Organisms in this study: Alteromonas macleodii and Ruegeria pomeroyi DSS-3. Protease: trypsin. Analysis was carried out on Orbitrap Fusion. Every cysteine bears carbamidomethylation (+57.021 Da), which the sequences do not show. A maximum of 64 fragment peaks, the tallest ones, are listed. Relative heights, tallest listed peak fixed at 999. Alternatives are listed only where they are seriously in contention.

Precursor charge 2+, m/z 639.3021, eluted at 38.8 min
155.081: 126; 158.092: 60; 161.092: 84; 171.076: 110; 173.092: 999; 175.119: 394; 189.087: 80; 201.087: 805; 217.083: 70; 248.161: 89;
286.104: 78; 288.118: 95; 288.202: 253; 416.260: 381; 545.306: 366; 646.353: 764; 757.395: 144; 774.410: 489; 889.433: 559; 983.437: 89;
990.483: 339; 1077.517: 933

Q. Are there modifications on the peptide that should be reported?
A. The answer is no.

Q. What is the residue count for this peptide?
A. 11 residues long.

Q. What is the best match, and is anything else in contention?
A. AESTDQTEQLR [near certain]

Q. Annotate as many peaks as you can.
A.
- 158.09: y1-NH3
- 161.09: internal ST-CO
- 171.08: internal ST-H2O
- 173.09: a2
- 175.12: y1
- 189.09: internal ST
- 201.09: b2
- 217.08: internal ES
- 288.12: b3
- 288.20: y2
- 416.26: y3
- 545.31: y4
- 646.35: y5
- 774.41: y6
- 889.43: y7
- 990.48: y8
- 1077.52: y9